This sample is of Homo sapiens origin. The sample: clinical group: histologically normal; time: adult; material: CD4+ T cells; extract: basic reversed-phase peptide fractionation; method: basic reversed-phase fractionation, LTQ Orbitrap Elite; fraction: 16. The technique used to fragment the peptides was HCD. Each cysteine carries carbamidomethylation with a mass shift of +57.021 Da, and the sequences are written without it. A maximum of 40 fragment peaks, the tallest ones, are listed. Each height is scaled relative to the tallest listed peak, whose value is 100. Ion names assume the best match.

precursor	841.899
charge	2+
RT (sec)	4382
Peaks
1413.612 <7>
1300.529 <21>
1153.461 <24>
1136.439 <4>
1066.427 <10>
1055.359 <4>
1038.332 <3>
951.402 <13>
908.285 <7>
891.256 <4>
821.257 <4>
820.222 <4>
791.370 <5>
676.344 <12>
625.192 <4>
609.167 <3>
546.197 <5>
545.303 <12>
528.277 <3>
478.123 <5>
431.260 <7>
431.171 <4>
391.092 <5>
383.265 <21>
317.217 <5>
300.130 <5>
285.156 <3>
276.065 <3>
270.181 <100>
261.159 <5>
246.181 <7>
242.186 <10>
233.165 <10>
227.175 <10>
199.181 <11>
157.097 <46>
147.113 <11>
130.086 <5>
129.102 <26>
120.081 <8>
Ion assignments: y1 at 147.11; y2 at 246.18; y3 at 317.22; y4 at 431.26; y5 at 545.30; y6 at 676.34; y7 at 791.37; y8 at 951.40; y9 at 1066.43; y10 at 1153.46; y11 at 1300.53; y12 at 1413.61; b1 at 157.10; b2 at 270.18; b3 at 383.27; y1-NH3 at 130.09; y5-NH3 at 528.28; y10-NH3 at 1136.44; a1 at 129.10; a2 at 242.19; int. II-CO at 199.18; int. II at 227.18; int. IF-CO at 233.17; int. IF at 261.16; int. DC at 276.07; int. NAV at 285.16; int. NNA at 300.13; int. DCD at 391.09; int. MNNA at 431.17; int. SDCD at 478.12; immonium F at 120.08
Suggested sequence: [Carbamyl]-LIIFSDCDMNNAVK - near certain
Modified residues: carbamylation on the N-terminus
Calculated mass: 1681.7804 Da
Bonds covered: 13 of 13
From protein: 4-trimethylaminobutyraldehyde dehydrogenase (ALDH9A1, P49189)
Residues: 261-274
Neutral mass: 1681.783 Da
Order taken from the database: none